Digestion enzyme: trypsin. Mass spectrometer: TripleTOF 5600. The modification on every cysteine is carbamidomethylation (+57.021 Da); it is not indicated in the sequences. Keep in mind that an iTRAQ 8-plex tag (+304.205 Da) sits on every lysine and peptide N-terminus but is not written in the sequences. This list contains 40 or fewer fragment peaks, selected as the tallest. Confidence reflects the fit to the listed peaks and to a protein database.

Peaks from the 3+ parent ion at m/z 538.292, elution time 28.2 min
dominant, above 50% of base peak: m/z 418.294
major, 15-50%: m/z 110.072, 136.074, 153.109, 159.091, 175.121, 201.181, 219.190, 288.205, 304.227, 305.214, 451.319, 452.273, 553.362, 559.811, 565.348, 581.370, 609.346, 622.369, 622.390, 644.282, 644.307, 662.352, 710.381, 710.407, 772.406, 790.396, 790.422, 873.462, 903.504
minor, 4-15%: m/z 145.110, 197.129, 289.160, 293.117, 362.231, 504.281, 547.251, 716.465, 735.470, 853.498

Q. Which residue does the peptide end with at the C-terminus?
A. It is arginine (R).

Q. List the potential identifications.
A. {"LYEIGAGTSEIR": "99%"}

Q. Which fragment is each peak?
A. Imm-Y (136.074), y1 (175.121), y2 (288.205), int. YE (293.117), intact tag (305.214), b1 (418.294), y4 (504.281), a2 (553.362), b2 (581.370), y6 (662.352), b3 (710.407), y8-H2O (772.406), y8 (790.396), y9 (903.504)

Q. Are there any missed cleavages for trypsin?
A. No, none.

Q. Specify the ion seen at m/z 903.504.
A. The peak at m/z 903.504 is the ion y9, which here means the last 9 residues (IGAGTSEIR), charge 1+.

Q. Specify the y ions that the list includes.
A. y1, y2, y4, y6, y8 and y9.